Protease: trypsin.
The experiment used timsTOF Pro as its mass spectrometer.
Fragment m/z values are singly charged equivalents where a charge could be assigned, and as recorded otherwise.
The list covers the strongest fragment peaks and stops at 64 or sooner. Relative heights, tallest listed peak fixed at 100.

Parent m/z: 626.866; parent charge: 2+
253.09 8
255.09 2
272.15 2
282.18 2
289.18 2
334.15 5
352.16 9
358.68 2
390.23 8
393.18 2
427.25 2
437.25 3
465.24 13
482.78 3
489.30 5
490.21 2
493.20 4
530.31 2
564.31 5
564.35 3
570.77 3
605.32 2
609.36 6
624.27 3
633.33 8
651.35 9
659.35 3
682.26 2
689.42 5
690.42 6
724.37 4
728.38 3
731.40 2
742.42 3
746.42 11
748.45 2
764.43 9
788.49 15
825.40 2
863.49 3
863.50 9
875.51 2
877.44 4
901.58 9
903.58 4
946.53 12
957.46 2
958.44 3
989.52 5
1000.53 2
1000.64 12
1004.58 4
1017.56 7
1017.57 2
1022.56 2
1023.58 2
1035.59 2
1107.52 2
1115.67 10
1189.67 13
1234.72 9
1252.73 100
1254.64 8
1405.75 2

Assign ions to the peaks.
  289.18 y3
  390.23 y4
  489.30 y5
  689.42 y7
  788.49 y8
  901.58 y9
  1000.64 y10
  1115.67 y11
  253.09 b2
  352.16 b3
  465.24 b4
  564.31 b5
  651.35 b6
  764.43 b7
  863.50 b8
  482.78 b9^2
  1035.59 b10
  334.15 b3-18
  633.33 b6-18
  746.42 b7-18
  946.53 b9-18
  1017.57 b10-18
  437.25 a4
  1252.73 p

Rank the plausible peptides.
HDVIVSIVTAAK (prob. 99%)

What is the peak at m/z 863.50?
That peak, m/z 863.50, is b8: the first 8 residues (HDVIVSIV), charge 1+.

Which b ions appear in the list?
b2, b3, b4, b5, b6, b7, b8, b9 and b10.

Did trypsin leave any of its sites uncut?
The peptide contains none.